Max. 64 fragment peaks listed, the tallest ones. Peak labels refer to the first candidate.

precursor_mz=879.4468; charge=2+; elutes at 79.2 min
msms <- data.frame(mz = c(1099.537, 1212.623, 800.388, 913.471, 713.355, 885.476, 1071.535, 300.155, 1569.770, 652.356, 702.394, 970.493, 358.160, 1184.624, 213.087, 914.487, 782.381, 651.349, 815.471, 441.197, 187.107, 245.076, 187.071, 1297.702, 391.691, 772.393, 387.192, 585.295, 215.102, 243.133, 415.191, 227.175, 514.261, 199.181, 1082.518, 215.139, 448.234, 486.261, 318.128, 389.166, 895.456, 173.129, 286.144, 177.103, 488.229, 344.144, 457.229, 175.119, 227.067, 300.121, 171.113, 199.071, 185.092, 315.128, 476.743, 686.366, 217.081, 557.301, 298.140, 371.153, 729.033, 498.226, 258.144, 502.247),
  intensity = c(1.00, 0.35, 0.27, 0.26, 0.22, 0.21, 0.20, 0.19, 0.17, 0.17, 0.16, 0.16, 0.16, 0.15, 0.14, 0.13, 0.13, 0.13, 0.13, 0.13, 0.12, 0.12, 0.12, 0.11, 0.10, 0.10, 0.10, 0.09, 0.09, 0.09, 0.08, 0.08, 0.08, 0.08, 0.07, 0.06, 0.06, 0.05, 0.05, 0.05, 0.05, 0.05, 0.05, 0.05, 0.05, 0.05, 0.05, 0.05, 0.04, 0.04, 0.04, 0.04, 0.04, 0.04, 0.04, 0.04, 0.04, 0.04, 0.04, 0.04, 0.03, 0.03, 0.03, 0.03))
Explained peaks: 415.19 [b3] | 514.26 [b4] | 585.30 [b5] | 713.36 [b6] | 800.39 [b7] | 913.47 [b8] | 970.49 [b9] | 1099.54 [b10] | 1212.62 [b11] | 1569.77 [b14] | 171.11 [y2-H2O] | 782.38 [b7-H2O] | 895.46 [b8-H2O] | 448.23 [b8-H2O 2+] | 476.74 [b9-H2O 2+] | 1082.52 [b10-NH3] | 557.30 [a5] | 772.39 [a7] | 885.48 [a8] | 1071.54 [a10] | 1184.62 [a11] | 187.07 [internal-GE] | 187.11 [internal-DV-CO] | 199.18 [internal-II-CO] | 215.10 [internal-DV] | 215.14 [internal-EI-CO] | 217.08 [internal-ED-CO] | 227.07 [internal-ED-H2O] | 227.18 [internal-II] | 243.13 [internal-EI] | 245.08 [internal-ED] | 258.14 [internal-SIG] | 300.16 [internal-EVA] | 344.14 [internal-EDV] | 358.16 [internal-EEV] | 457.23 [internal-IEDV]
Rank 1: REEVAQSIGEIIEDVA, 99%
Modified residues: none; Molecular formula: C74H124N20O29; Monoisotopic mass: 1756.8843 Da; Error: -3.0 ppm; Matched intensity: 71%; Bonds covered: 10 of 15; From protein: Stomatin-like protein 3 (MMYC01_201961, A0A175WGS6); Residues: 194-209; Order not shown by the fragments: R1-E3, I12-D14, V15-A16

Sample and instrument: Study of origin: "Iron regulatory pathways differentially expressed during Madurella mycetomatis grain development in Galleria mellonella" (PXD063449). Sample: Madurella mycetomatis. The sample: strain: MM55; material: mycelia; treatment: iron limitation; time: 7 days; medium: iron-deplete yeast nitrogen base with glucose and glutamine, pH 6.5; extract: SDS lysate, FASP tryptic digest. The proteins had been digested by trypsin. For these measurements the instrument was Q Exactive and fragmentation was done by HCD.